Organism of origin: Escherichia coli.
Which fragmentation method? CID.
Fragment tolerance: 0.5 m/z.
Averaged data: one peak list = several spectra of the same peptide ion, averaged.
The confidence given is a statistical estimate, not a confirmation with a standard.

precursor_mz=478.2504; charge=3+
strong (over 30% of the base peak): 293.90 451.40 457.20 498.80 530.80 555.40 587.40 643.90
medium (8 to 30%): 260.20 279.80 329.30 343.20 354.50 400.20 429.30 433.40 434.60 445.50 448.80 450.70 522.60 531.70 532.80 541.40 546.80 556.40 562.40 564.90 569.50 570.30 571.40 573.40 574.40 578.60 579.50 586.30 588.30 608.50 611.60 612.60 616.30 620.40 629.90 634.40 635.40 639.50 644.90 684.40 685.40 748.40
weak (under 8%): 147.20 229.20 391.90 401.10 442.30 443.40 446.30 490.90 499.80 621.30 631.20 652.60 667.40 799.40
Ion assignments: {"147.20": "y1+", "260.20": "y2+", "634.40": "y5+", "748.40": "y6+", "570.30": "y9++", "586.30": "b4+", "293.90": "b4++", "685.40": "b5+", "343.20": "b5++", "799.40": "b6+", "400.20": "b6++", "530.80": "b8++", "587.40": "b9++", "643.90": "b10++", "667.40": "b5-H2O+", "457.20": "b3+ or b7++"}
Best match: HRYEVNNM[Oxidation]LLK
Conf.: 0.99
Elemental formula: C62H101N19O18S; Explained intensity: 42%; Taxon: Escherichia coli